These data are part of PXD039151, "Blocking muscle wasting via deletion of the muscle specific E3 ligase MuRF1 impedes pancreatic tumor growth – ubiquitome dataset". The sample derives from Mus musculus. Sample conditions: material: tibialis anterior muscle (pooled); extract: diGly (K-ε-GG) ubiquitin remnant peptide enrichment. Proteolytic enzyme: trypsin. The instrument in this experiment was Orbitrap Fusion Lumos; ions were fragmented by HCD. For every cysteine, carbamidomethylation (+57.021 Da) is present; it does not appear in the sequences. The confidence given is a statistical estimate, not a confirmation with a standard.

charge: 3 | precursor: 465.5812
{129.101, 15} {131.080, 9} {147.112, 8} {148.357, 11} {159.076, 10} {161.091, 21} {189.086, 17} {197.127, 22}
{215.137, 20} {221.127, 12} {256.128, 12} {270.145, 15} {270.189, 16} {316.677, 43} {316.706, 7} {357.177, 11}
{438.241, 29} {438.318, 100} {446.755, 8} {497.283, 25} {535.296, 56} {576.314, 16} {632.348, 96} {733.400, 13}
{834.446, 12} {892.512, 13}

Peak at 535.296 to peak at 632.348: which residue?
The spacing comes out at 97.052. That corresponds to proline (P), residue mass 97.053.

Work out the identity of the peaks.
129.101 (y1-H2O), 147.112 (y1), 161.091 (a2), 189.086 (b2), 270.145 (b3-H2O), 316.677 (y6^2), 357.177 (b4-H2O), 438.241 (y4), 535.296 (y5), 632.348 (y6), 733.400 (y7), 834.446 (y8)

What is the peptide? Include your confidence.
{"TSVSSVTTPPPHGK": "99%"}

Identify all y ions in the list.
y1, y4, y5, y6, y7 and y8.

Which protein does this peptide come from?
Isoform 2 of Voltage-dependent L-type calcium channel subunit beta-1 (Cacnb1, Q8R3Z5-2), residues 241 to 254 (other genes whose proteins hold it: 3).

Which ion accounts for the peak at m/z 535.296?
That peak, m/z 535.296, is y5: the last 5 residues (PPHGK), charge 1+.

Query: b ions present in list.
b2.